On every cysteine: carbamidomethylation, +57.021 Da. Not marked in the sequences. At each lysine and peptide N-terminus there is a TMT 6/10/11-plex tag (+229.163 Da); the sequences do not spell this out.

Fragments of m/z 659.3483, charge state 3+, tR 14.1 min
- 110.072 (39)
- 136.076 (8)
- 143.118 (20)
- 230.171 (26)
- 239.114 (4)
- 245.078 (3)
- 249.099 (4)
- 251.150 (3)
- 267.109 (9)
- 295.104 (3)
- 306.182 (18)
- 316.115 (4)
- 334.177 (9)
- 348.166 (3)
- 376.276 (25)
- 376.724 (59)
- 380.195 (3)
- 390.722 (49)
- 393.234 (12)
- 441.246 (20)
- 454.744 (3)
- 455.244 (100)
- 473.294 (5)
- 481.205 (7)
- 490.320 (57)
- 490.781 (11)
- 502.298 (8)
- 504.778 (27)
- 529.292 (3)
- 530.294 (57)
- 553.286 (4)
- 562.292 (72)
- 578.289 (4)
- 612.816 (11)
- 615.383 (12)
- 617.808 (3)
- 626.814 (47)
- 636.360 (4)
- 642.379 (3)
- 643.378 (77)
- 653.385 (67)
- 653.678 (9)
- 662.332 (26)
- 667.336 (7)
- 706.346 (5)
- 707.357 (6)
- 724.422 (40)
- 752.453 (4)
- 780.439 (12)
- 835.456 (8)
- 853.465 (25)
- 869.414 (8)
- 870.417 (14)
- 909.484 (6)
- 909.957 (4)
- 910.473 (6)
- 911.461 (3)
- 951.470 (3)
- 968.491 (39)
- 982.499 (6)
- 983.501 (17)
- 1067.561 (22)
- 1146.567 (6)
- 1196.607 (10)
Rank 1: YHLHEVDEAYNK
ID confidence: very strong
Alternative assignments: nothing close
Mods: only the fixed ones; Elemental formula: C84[13C]8H136N20[15N]2O26; Calculated mass: 1975.0205 Da; Error: +1.3 ppm; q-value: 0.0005; Protein's organism: Chlamydomonas reinhardtii; Order not fixed by the main ion series: none
Ion assignments: 376.276 (y1 +K), 490.320 (y2 +N), 653.385 (y3 +Y), 724.422 (y4 +A), 853.465 (y5 +E), 968.491 (y6 +D), 1067.561 (y7 +V), 1196.607 (y8 +E), 667.336 (y9 2+ +H), 393.234 (b1 +Y), 530.294 (b2 +H), 643.378 (b3 +L), 780.439 (b4 +H), 390.722 (b4 2+), 909.484 (b5 +E), 455.244 (b5 2+), 504.778 (b6 2+ +V), 562.292 (b7 2+ +D), 626.814 (b8 2+ +E), 662.332 (b9 2+ +A), 473.294 (y2-NH3), 636.360 (y3-NH3), 835.456 (y5-H2O), 951.470 (y6-NH3), 553.286 (b7-H2O 2+), 617.808 (b8-H2O 2+), 502.298 (a2), 615.383 (a3), 653.678 (prec-NH3 3+), 239.114 (internal-HE-CO), 245.078 (internal-DE), 249.099 (internal-HE-H2O), 251.150 (internal-HL), 267.109 (internal-HE), 316.115 (internal-DEA), 380.195 (internal-LHE), 481.205 (internal-HEVD), 110.072 (Imm-H), 136.076 (Imm-Y), 230.171 (intact tag)

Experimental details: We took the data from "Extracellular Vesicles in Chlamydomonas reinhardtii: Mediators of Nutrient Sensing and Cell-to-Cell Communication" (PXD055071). Sample origin: Chlamydomonas reinhardtii. Conditions of this sample: material: extracellular vesicles from culture medium. The proteins had been digested by trypsin. For these measurements the instrument was Orbitrap Fusion and fragmentation was done by HCD.